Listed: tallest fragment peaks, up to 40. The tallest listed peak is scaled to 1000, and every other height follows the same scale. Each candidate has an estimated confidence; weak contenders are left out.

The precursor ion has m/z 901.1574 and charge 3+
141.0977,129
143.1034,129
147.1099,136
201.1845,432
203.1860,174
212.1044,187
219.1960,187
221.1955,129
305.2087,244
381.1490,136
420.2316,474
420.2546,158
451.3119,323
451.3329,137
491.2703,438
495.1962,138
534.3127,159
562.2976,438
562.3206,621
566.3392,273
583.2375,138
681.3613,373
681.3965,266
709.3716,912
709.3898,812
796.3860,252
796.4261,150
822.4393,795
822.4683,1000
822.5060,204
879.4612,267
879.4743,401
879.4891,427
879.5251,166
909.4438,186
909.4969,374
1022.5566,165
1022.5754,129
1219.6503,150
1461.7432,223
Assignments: 212.10 = PN internal | 420.23 = b1 | 451.31 = y1 | 491.27 = b2 | 534.31 = a3 | 562.32 = b3 | 566.34 = y2 | 681.36 = y3 | 709.39 = b4 | 796.39 = y4 | 822.47 = b5 | 879.49 = b6 | 909.50 = y5 | 1022.58 = y6 | 1219.65 = b9 | 1461.74 = b11
Match: (itraq8)-DAAFIGPNENQFAILDDDK(itraq8) (confidence 99%)
Chemical formula: C106[13C]14H185N29[15N]2O39 | Calculated mass: 2700.3856 Da | Precursor mass error: +23.9 ppm | Matched intensity: 50% | Bond coverage: 14 of 18 | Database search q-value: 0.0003 | Neutral mass: 2700.450 Da | Residues whose order the peaks leave open: P7-E9, N10-Q11, F12-A13

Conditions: Sample: Arachis hypogaea. Sample conditions: run type: fraction series; material: shell; extract: high-pH reversed-phase peptide fraction; itraq channels: mixed treatment conditions. Enzyme: trypsin. The measurements were made on TripleTOF 5600.